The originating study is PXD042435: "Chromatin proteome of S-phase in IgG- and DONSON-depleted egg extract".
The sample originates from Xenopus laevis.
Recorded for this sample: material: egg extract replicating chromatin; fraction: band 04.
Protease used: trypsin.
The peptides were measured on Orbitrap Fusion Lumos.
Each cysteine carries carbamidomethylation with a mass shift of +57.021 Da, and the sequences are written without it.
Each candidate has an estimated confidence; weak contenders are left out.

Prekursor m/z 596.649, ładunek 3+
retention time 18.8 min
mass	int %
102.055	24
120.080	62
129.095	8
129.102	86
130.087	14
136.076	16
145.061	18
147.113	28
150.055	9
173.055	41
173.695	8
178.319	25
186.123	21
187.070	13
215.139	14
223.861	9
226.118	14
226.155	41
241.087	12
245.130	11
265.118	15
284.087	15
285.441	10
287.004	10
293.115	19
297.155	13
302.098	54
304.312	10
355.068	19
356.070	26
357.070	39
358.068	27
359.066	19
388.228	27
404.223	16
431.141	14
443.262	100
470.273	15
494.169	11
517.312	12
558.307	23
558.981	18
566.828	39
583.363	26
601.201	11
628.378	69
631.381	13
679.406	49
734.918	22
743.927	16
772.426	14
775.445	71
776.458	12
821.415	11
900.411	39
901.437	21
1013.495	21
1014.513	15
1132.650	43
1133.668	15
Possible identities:
1. DGEEPKPFLFGKPGAAK (very strong)
PTMs: none; Monoisotopic mass: 1786.9254 Da; Species: Xenopus laevis
Peaks accounted for: imm E = 102.055; imm F = 120.080; y1-H2O = 129.102; y1-NH3 = 130.087; a2 = 145.061; y1 = 147.113; b2 = 173.055; int. GK = 186.123; int. GE = 187.070; int. PGA = 226.118; int. PK = 226.155; int. PF = 245.130; b3-H2O = 284.087; int. PGAA = 297.155; b3 = 302.098; y8^2 = 388.228; b4 = 431.141; y5 = 443.262; int. PKPF = 470.273; y16^3 = 558.307; y11^2 = 566.828; int. PKPFL = 583.363; y7 = 628.378; y13^2 = 679.406; y14-H2O^2 = 734.918; y14^2 = 743.927; y8 = 775.445; b16^2 = 821.415; b8 = 900.411; b9 = 1013.495; y11 = 1132.650